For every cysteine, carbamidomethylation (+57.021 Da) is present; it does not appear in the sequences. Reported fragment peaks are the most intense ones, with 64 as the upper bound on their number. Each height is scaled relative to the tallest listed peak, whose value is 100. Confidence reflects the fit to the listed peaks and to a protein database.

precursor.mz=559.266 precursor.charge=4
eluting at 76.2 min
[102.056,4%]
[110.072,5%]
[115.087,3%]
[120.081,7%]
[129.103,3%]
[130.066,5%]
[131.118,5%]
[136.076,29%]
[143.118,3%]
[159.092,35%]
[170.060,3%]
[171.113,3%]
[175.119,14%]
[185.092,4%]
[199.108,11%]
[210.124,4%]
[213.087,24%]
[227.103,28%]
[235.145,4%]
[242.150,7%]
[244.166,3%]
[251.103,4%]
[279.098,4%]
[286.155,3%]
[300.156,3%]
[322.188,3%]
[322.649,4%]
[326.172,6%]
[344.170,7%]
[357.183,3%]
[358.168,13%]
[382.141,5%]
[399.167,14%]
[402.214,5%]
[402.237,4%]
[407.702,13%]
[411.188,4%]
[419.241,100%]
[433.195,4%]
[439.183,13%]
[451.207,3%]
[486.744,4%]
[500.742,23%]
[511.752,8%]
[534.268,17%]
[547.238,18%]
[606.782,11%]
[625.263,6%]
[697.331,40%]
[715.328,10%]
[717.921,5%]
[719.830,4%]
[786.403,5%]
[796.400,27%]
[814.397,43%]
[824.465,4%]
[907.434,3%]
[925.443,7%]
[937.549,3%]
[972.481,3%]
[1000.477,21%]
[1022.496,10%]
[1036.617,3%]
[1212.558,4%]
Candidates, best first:
- GTHHNPAVWPDPEVYDPFR | firm, 99%
Modified residues: none | Measured neutral mass: 2233.035 Da
Matched peaks:
* 102.056 = E immonium
* 110.072 = H immonium
* 120.081 = F immonium
* 136.076 = Y immonium
* 143.118 = internal AV-CO
* 159.092 = W immonium
* 171.113 = internal AV
* 175.119 = y1
* 185.092 = internal PD-CO
* 199.108 = internal PE-CO
* 210.124 = y3 2+
* 213.087 = internal PD
* 227.103 = internal PE
* 251.103 = internal YD-CO
* 279.098 = internal YD
* 286.155 = internal VW
* 322.188 = y2
* 322.649 = b6 2+
* 326.172 = internal PEV
* 358.168 = b7 2+
* 399.167 = internal WPD
* 402.214 = y3-NH3
* 407.702 = b8 2+
* 419.241 = y3
* 433.195 = b4
* 439.183 = internal PDPE
* 500.742 = b9 2+
* 511.752 = y8 2+
* 534.268 = y4
* 547.238 = b5
* 606.782 = b11 2+
* 697.331 = y5
* 715.328 = b7
* 719.830 = b13 2+
* 786.403 = a8
* 796.400 = y6
* 814.397 = b8
* 907.434 = y7-H2O
* 925.443 = y7
* 972.481 = a9
* 1000.477 = b9
* 1022.496 = y8
* 1212.558 = b11

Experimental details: The sample originates from Homo sapiens. Recorded for this sample: material: bladder tissue; method: LC-MS/MS, Q Exactive HF. For these spectra the fragmentation method was HCD.